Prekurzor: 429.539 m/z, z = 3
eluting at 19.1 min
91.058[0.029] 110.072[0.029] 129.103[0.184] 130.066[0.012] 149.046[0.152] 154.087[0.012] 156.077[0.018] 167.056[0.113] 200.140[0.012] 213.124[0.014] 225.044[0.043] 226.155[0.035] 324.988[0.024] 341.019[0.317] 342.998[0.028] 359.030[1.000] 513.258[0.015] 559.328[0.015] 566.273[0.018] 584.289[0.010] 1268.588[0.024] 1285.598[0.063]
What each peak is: 156.077 = y1 +H; 513.258 = y4 +SRN; 584.289 = y5 +A; 566.273 = b10^2+; 110.072 = imm. H
Interpretation: ERWSGSASRNH
Confidence: probable, 90%
Other contenders: n/a
Mods: none
Chemical formula: C52H79N21O18
Theoretical neutral mass: 1285.5912 Da
Share of listed intensity explained: 4%
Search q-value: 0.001
Protein match: Filaggrin (FLG, P20930)
Species: Homo sapiens
Order taken from the database: E1-S6, S8-N10

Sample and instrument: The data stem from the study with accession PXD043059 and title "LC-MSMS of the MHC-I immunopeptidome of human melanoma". This sample is of Homo sapiens origin. Sample conditions: extract: MHC class I immunoprecipitated peptides. No protease step here; the peptides were measured undigested. For these measurements the instrument was orbitrap.